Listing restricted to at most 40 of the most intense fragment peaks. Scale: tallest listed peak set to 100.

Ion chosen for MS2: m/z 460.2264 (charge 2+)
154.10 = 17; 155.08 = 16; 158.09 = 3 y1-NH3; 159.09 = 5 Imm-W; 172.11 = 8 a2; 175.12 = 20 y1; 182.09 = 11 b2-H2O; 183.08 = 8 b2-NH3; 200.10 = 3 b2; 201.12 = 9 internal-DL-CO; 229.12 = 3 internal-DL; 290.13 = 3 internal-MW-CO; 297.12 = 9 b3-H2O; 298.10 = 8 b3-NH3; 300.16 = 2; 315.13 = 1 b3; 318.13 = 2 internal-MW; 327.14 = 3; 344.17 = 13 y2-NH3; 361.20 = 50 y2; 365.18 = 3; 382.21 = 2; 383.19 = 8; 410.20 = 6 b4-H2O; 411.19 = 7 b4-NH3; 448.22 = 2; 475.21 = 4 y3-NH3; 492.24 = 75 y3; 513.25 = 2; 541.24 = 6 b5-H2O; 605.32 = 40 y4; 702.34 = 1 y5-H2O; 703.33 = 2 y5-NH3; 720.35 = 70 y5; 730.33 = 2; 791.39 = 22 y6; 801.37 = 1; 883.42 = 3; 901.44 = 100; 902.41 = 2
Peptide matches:
1) QADLMWR	near certain, 99%
Modified residues: none; Calculated monoisotopic mass: 918.4382 Da; Share of listed intensity explained: 71%; Backbone bonds with an ion: 6 of 6; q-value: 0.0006; Neutral mass: 918.438 Da; Residues whose order the peaks leave open: none

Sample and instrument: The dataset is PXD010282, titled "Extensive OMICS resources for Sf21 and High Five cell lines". The study's record names Spodoptera frugiperda and Trichoplusia ni. Experimental condition: strain: High Five; material: cells; extract: tryptic peptides, high pH reversed-phase prefractionated; method: MaxQuant Andromeda peak list, HCD FTMS. Enzyme used for proteolysis: trypsin. Charge deconvolution was applied to those fragments whose charge was readable.